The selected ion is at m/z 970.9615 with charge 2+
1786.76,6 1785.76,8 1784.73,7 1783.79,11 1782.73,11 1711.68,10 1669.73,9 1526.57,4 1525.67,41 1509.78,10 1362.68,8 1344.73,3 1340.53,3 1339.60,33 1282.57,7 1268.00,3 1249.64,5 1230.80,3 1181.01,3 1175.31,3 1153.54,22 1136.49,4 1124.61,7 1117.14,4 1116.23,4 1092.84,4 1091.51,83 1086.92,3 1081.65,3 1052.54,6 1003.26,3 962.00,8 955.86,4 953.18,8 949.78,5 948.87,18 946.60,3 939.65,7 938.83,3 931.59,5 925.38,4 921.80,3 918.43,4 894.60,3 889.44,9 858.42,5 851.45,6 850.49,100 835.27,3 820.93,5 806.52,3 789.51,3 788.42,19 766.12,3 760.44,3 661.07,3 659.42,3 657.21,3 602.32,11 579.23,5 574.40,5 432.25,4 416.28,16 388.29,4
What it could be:
- (+229.16)-WWGETSDGTLFC(+57.02)PR (confidence 0.99)
Chemical formula: C85[13C]4H126N21[15N]O25S; Calculated mass: 1939.9090 Da; Mass error: -0.3 ppm; Explained intensity: 70%; Bonds covered: 10 of 13; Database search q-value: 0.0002; From protein: C2 domain-containing protein 3 (C2CD3, Q4AC94); Residues: 65-78; Taxon: Homo sapiens; Precursor neutral mass: 1939.908 Da
Fragment matches:
388.29 a1
416.28 b1
432.25 y3
574.40 a2
579.23 y4
602.32 b2
659.42 b3
760.44 a4
788.42 b4
789.51 b4 M+1
850.49 y7
851.45 y7 M+1
889.44 b5
962.00 p-H2O^2
1052.54 y9
1091.51 b7
1136.49 y10-NH3
1153.54 y10
1249.64 b9
1282.57 y11
1339.60 y12
1340.53 y12 M+1
1344.73 b10-H2O
1362.68 b10
1509.78 b11
1525.67 y13
1526.57 y13 M+1
1669.73 b12

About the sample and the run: The sample was prepared from Homo sapiens. Recorded for this sample: run type: fraction series; strain: Jurkat; material: cells; health: T-cell acute lymphoblastic leukemia cell line; time: 4 hours; tmt channels: vehicle (DMSO) x3, ALV1 1 µM, ALV2 1 µM; fraction: 9. The proteins underwent trypsin digestion. Instrument = Orbitrap Fusion Lumos; fragmentation = CID. MS2 resolution: low (0.5 m/z tolerance).